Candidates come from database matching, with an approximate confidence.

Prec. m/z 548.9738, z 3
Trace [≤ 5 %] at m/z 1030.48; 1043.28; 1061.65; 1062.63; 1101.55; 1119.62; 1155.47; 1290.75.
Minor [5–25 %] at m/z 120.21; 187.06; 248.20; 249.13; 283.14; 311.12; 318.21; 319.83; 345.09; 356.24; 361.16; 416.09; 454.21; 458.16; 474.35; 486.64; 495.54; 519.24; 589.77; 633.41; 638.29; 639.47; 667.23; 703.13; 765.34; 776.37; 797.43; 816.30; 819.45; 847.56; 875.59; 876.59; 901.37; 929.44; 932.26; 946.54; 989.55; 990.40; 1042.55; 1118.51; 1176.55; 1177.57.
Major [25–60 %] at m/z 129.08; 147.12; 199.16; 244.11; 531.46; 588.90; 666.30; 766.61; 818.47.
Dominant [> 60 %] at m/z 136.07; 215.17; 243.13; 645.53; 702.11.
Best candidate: LEILDDKSQELLTK (99%)
Molecular formula: C72H125N17O26
Theoretical neutral mass: 1643.8982 Da
Error: +0.9 ppm
Cleavages seen: 13 of 13
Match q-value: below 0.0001
From protein: Mcf.2 transforming sequence (Mcf2, Q8BLE2)
Observed mass: 1643.900 Da
Fragment annotation: 702.11 -> y12++ | 243.13 -> b2 | 645.53 -> y11++ | 215.17 -> a2 | 766.61 -> y13++ | 588.90 -> y10++ | 531.46 -> y9++ | 129.08 -> y1-H2O | 818.47 -> y7 | 147.12 -> y1 | 248.20 -> y2 | 474.35 -> y4 | 1176.55 -> y10 | 819.45 -> y7 isotope | 458.16 -> b8++ | 356.24 -> b3 | 946.54 -> y8 | 1177.57 -> y10 isotope | 1042.55 -> b9 | 361.16 -> y3 | 1061.65 -> y9

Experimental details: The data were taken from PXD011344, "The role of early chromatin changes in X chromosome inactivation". Material from Mus musculus was analysed. Protease used: trypsin. Instrument: Orbitrap Fusion; fragmentation: HCD. The fragment scans are low resolution (about ±0.5 m/z).